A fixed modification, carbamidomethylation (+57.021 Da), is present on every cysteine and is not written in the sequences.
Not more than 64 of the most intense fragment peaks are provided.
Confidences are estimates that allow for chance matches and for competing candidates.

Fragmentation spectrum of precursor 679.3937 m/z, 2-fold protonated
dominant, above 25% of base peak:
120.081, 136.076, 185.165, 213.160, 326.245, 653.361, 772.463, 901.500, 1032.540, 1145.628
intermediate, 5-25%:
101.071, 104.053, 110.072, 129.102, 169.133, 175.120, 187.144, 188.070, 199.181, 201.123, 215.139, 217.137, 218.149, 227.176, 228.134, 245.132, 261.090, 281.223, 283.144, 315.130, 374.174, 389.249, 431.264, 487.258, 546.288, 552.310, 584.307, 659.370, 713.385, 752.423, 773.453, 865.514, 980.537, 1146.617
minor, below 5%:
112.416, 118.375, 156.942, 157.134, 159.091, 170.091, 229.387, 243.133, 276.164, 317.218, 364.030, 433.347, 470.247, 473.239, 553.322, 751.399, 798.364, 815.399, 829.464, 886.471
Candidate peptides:
1. VLIMELIN(+0.98)NVAK (95%)
Mods: deamidation on N8
Molecular formula: C61H108N14O18S
Monoisotopic mass: 1356.7687 Da
Precursor mass error: +3.1 ppm
Share of listed intensity explained: 61%
Residues whose order the peaks leave open: V1-L2, A11-K12
Peaks accounted for: 218.149 y2+, 317.218 y3+, 431.264 y4+, 546.288 y5+, 659.370 y6+, 772.463 y7+, 901.500 y8+, 1032.540 y9+, 1145.628 y10+, 213.160 b2+, 326.245 b3+, 129.102 y1-H2O+, 201.123 y2-NH3+, 185.165 a2+, 199.181 internal-LI-CO, 215.139 internal-EL-CO, 217.137 internal-IM-CO, 227.176 internal-LI, 243.133 internal-EL, 245.132 internal-IM, 261.090 internal-ME, 374.174 internal-IME, 487.258 internal-LIME, 104.053 imm. M

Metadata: Origin (species): Homo sapiens. Sample conditions: run type: fraction series; strain: Hep3B; material: cells; health: hepatocellular carcinoma; method: Q Exactive, data-dependent LC-MS/MS; fraction: fraction 16. Fragmentation used: HCD.